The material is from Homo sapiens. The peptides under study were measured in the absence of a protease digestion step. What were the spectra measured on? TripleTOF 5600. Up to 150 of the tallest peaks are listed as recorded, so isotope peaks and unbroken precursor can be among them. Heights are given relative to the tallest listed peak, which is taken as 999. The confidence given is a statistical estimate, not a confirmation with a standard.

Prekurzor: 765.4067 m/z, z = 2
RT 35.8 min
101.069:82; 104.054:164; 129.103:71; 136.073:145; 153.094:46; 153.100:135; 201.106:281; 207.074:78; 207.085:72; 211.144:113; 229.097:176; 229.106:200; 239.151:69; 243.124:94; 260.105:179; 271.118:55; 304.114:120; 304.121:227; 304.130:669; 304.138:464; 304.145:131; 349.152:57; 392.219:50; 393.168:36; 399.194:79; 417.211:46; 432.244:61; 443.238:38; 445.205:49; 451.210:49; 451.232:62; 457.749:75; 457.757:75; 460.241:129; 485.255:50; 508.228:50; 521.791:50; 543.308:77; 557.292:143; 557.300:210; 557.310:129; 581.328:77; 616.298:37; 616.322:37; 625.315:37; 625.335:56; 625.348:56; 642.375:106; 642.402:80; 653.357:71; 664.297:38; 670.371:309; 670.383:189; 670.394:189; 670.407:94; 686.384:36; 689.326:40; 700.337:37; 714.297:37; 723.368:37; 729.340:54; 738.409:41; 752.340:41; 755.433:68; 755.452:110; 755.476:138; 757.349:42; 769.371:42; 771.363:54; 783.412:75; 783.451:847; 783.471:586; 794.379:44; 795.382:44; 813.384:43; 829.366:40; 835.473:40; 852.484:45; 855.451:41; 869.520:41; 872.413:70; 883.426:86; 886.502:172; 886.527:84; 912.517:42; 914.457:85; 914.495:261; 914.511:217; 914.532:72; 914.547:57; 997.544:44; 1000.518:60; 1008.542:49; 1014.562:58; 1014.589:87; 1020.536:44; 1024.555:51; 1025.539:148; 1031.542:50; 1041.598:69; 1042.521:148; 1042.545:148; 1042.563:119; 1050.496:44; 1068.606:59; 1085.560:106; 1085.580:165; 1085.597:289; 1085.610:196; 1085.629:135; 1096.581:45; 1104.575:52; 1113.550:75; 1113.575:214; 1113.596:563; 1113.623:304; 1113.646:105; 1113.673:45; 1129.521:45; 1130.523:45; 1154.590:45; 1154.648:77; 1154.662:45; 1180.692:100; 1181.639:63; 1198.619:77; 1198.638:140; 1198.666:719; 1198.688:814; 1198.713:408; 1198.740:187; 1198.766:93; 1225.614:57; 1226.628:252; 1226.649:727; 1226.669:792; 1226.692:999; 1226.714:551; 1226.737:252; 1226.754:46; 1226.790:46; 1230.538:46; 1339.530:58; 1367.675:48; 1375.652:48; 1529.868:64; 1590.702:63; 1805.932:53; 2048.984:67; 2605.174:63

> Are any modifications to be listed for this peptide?
Negative.

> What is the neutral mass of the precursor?
First m/z − 1.00728, then × 2: 1528.799 Da.

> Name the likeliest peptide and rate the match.
- RMATPLLMQALPMG (almost certain, 99%)

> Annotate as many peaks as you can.
y2: 207.085
y3: 304.130
y4: 417.211
y6: 616.322
b4: 460.241
b5: 557.292
b6: 670.371
b7: 783.451
b7++: 392.219
b8: 914.495
b8++: 457.749
b9: 1042.545
b9++: 521.791
b10: 1113.596
b10++: 557.300
b11: 1226.669
y11-NH3: 1154.590
y12-NH3: 1225.614
b2-NH3: 271.118
b6-NH3: 653.357
b9-H2O: 1024.555
b9-NH3: 1025.539
b10-NH3: 1096.581
a4: 432.244
a6: 642.375
a7: 755.452
a8: 886.502
a9: 1014.562
a10: 1085.597
a11: 1198.688
imm. Q: 101.069
imm. M: 104.054